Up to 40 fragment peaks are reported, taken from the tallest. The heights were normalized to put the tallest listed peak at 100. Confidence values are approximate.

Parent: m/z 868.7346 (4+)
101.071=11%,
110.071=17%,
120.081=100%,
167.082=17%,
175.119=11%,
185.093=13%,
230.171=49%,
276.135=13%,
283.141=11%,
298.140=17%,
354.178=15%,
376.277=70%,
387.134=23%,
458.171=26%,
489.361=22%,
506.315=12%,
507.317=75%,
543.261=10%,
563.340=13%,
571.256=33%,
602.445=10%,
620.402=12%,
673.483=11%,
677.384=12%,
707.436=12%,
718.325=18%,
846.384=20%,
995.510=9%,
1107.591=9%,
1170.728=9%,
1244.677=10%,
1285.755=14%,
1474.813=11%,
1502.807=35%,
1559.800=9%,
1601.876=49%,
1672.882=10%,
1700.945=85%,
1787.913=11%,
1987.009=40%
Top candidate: [TMT6plex]-AVK[TMT6plex]NAIDDGC[Carbamidomethyl]VVPGAGAVEVAM[Oxidation]AEALIK[TMT6plex]
Estimated probability: 90%
Calculated mass: 3470.9085 Da
Explained intensity: 41%
Cleavages seen: 9 of 27
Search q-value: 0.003
Species: Homo sapiens
Neutral mass: 3470.909 Da
Peaks accounted for:
101.071=11% (?),
110.071=17% (?),
120.081=100% (?),
167.082=17% (?),
175.119=11% (?),
185.093=13% (?),
230.171=49% (cleaved tag),
276.135=13% (?),
283.141=11% (internal PGAG),
298.140=17% (?),
354.178=15% (internal PGAGA),
376.277=70% (y_1),
387.134=23% (?),
458.171=26% (?),
489.361=22% (y_2),
506.315=12% (?),
507.317=75% (?),
543.261=10% (?),
563.340=13% (?),
571.256=33% (?),
602.445=10% (y_3),
620.402=12% (?),
673.483=11% (y_4),
677.384=12% (?),
707.436=12% (?),
718.325=18% (?),
846.384=20% (?),
995.510=9% (?),
1107.591=9% (?),
1170.728=9% (b_7),
1244.677=10% (?),
1285.755=14% (b_8),
1474.813=11% (a_10),
1502.807=35% (b_10),
1559.800=9% (?),
1601.876=49% (b_11),
1672.882=10% (?),
1700.945=85% (b_12),
1787.913=11% (?),
1987.009=40% (?)

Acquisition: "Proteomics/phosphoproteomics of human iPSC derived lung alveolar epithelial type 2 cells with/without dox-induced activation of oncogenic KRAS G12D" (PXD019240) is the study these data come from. The sample comes from Homo sapiens. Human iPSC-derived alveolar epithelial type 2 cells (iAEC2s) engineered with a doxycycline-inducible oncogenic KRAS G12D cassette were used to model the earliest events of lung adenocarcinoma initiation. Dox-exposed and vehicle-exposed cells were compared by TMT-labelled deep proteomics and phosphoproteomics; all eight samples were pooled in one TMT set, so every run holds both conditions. Digestion was done with trypsin. Measurements were performed with Q Exactive HF-X as the instrument. Where isotope peaks gave a fragment's charge, it was converted to its singly charged m/z.